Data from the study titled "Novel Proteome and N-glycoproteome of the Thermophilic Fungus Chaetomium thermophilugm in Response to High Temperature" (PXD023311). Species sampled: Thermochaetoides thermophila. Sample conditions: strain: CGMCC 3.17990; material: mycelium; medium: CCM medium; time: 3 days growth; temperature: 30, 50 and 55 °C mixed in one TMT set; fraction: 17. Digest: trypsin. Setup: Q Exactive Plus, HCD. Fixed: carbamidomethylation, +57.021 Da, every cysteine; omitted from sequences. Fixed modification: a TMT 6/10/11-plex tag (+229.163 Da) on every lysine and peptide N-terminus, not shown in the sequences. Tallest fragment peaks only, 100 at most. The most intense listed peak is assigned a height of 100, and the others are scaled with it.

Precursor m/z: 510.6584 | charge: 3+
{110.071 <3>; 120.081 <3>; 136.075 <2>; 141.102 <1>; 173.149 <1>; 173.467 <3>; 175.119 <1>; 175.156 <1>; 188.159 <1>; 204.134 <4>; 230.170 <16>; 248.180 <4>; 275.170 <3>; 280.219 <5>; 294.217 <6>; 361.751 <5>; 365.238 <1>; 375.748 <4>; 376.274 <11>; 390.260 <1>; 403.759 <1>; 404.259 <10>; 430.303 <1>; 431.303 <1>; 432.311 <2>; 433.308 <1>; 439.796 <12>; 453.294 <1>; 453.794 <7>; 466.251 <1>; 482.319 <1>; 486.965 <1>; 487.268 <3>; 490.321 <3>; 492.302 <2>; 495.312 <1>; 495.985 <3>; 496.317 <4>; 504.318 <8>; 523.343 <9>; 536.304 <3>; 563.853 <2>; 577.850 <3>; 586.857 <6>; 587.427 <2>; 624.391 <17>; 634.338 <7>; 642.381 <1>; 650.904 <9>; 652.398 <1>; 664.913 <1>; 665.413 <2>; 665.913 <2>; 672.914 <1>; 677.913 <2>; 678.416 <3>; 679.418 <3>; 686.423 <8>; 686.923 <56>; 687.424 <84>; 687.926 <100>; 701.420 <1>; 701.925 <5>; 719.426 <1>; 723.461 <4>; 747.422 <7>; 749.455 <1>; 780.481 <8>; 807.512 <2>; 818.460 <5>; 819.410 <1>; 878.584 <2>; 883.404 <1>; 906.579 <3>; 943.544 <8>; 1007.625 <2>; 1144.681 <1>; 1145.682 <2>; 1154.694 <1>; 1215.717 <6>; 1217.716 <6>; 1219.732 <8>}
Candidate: KYGVTFK
Probability correct: 99%
Modifications: only the fixed ones
Calculated monoisotopic mass: 1528.9586 Da
Backbone bonds with an ion: 6 of 6
Protein's organism: Chaetomium thermophilum
Measured neutral mass: 1528.953 Da
Order not shown by the fragments: none
Annotated peaks: {"120.08": "immonium F", "136.08": "immonium Y", "230.17": "cleaved tag", "294.22": "b1^2+", "375.75": "b2^2+", "376.27": "y1", "404.26": "b3^2+", "453.79": "b4^2+", "495.31": "b5-18^2+", "504.32": "b5^2+", "523.34": "y2", "577.85": "b6^2+", "587.43": "b1", "624.39": "y3", "723.46": "y4", "780.48": "y5", "807.51": "b3", "878.58": "a4", "906.58": "b4", "943.54": "y6", "1007.63": "b5", "1154.69": "b6"}